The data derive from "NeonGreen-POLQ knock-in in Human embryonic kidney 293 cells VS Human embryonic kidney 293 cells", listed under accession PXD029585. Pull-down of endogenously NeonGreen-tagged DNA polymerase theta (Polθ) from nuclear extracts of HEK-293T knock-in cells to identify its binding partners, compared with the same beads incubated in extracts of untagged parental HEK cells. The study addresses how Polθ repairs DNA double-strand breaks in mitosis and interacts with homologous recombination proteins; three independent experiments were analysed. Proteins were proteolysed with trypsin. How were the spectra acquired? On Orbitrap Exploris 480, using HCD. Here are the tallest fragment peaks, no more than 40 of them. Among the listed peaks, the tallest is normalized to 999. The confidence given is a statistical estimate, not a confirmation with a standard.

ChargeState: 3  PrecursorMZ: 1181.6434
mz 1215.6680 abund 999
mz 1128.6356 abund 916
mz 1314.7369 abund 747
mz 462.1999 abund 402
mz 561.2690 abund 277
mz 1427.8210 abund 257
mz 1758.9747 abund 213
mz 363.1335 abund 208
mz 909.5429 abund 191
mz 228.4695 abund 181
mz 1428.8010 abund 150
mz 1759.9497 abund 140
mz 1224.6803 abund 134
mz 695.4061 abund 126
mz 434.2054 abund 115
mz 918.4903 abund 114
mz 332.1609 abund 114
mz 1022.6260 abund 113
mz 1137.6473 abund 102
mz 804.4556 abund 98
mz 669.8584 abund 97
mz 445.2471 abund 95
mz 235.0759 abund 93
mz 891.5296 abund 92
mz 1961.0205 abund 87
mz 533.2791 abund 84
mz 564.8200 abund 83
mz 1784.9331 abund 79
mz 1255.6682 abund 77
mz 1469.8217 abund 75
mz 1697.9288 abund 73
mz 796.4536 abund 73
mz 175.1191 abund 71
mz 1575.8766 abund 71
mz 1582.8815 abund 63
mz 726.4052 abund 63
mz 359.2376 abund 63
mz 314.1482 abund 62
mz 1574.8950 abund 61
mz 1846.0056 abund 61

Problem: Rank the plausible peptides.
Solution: SM[Oxidation]QVVPLDKQITIIDSPSFIVSPLNSSSALALR (prob. 99%)

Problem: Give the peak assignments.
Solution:
  1215.6680 y12
  1128.6356 y11
  1314.7369 y13
  462.1999 b4
  561.2690 b5
  1427.8210 y14
  1758.9747 y17
  363.1335 b3
  695.4061 int PLDKQI
  434.2054 a4
  918.4903 y9
  332.1609 int PSF
  804.4556 y8
  669.8584 b12-H2O^2
  445.2471 int PSFI
  235.0759 b2
  1961.0205 y19
  564.8200 y11^2
  1784.9331 b16
  1255.6682 b11
  1469.8217 b13
  1697.9288 b15
  175.1191 y1
  1582.8815 b14
  726.4052 b13-H2O^2
  359.2376 y3
  314.1482 int PSF-H2O
  1574.8950 y15
  1846.0056 y18

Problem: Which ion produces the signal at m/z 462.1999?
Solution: The peak at m/z 462.1999 is the ion b4, which here means the first 4 residues (SMQV), charge 1+.

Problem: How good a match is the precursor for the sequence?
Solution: From the calculated m/z, 1181.6428, an error of +0.5 ppm follows.

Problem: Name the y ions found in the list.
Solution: y1, y3, y8, y9, y11, y12, y13, y14, y15, y17, y18 and y19.

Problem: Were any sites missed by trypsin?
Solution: 1 left uncut: after K9.